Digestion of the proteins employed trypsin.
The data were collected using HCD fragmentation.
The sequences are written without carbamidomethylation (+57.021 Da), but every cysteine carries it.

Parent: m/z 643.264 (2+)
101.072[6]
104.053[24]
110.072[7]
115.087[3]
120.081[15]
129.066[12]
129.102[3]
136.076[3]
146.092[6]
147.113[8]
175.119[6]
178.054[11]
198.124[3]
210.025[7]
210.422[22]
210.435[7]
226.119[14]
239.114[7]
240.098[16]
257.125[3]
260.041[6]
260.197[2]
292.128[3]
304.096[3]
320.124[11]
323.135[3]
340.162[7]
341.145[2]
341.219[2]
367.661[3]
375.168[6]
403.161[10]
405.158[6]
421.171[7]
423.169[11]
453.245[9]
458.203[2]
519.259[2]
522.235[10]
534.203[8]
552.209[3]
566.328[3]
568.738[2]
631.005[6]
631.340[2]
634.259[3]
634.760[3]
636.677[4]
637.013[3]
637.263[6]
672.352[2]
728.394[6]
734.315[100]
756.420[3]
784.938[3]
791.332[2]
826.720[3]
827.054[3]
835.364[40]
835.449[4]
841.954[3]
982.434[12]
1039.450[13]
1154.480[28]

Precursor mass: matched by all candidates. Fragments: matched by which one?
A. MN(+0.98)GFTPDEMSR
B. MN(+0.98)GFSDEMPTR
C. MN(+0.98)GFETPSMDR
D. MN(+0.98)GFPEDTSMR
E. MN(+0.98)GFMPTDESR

Option A. The counts of b and y ions that match are 11 for A, 6 for B, 6 for C, 6 for D and 6 for E.

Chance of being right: 99%
Labelled peaks: [(104.053, "immonium M"), (120.081, "immonium F"), (175.119, "y1"), (304.096, "b3"), (320.124, "int(N(+0.98)GF)"), (367.661, "y6++"), (421.171, "int(N(+0.98)GFT)"), (522.235, "y4"), (534.203, "b5-H2O"), (552.209, "b5"), (568.738, "y10-H2O++"), (634.259, "precursor-H2O++"), (634.760, "precursor-H2O++ isotope"), (637.263, "y5"), (734.315, "y6"), (835.364, "y7"), (982.434, "y8"), (1039.450, "y9"), (1154.480, "y10")]